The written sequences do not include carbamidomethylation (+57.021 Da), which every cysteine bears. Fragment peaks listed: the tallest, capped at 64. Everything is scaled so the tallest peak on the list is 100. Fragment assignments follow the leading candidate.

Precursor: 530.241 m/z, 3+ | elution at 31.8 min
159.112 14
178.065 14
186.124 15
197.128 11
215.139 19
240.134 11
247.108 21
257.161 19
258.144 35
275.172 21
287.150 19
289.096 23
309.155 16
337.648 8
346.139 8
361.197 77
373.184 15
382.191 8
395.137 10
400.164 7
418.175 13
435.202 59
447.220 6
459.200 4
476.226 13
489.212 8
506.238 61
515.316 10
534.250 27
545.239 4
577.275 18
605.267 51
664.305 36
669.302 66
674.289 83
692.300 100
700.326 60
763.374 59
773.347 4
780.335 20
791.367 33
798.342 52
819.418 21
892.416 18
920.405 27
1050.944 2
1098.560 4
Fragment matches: 257.161: y2-H2O+, 258.144: y2-NH3+, 275.172: y2+, 287.150: b2-NH3+, 289.096: CQ internal, 337.648: b6-H2O++, 395.137: YAC internal, 418.175: y3-NH3+, 435.202: y3+, 459.200: b4-NH3+, 476.226: b4+, 489.212: y4-NH3+, 506.238: y4+, 577.275: a5+, 605.267: b5+, 664.305: a6+, 669.302: y5+, 674.289: b6-H2O+, 692.300: b6+, 763.374: a7+, 780.335: y6-H2O+, 791.367: b7+, 798.342: y6+, 892.416: a8+, 920.405: b8+
Match: FRN(deam)GESVEYACQK
Confidence in the match: highly likely
Calculated mass: 1587.6988 Da
Share of listed intensity explained: 70%
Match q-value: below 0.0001
Measured neutral mass: 1587.701 Da
Order not fixed by the main ion series: F1-G4, Q12-K13

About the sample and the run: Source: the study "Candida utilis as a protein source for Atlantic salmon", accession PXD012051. The sample under study is from Salmo salar. Cleaved with trypsin. Recorded on Q Exactive.